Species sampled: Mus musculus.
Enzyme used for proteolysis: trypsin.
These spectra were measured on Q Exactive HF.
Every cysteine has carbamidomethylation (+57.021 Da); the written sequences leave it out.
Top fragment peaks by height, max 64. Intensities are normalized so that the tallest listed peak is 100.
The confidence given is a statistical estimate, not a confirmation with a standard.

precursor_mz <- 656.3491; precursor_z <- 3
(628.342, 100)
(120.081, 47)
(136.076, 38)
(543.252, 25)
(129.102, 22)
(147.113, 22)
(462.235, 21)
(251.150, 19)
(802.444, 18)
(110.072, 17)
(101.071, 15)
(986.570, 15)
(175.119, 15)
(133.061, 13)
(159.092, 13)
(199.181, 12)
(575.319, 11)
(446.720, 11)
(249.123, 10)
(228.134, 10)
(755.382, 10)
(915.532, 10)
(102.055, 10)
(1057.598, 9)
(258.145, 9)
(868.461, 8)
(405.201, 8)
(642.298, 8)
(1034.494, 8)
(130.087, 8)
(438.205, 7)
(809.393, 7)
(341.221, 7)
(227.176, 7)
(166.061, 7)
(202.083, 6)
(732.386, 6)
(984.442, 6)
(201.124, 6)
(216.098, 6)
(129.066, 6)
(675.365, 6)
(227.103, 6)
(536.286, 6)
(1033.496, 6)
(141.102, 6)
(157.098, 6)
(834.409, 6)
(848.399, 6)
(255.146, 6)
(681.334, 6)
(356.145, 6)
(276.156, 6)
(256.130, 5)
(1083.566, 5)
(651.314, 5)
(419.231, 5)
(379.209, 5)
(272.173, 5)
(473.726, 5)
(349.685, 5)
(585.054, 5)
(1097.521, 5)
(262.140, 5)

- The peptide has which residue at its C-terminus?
  That is lysine (K).

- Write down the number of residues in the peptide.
  Its length is 17 residues.

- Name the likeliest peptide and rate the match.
  IHQSTNQTAALNLLWEK
How sure: almost certain

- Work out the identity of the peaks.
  [(147.113, "y1 +K"), (276.156, "y2 +E"), (462.235, "y3 +W"), (575.319, "y4 +L"), (802.444, "y6 +NL"), (915.532, "y7 +L"), (986.570, "y8 +A"), (1057.598, "y9 +A"), (251.150, "b2 +IH"), (379.209, "b3 +Q"), (681.334, "b6 +STN"), (809.393, "b7 +Q"), (405.201, "b7^2"), (129.102, "y1-H2O"), (130.087, "y1-NH3"), (258.145, "y2-H2O"), (446.720, "b8-H2O^2"), (1034.494, "b10-H2O"), (341.221, "int. LNL"), (101.071, "imm Q"), (102.055, "imm E"), (110.072, "imm H"), (159.092, "imm W")]

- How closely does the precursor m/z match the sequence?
  Calculated m/z 656.3497 implies an error of -0.9 ppm.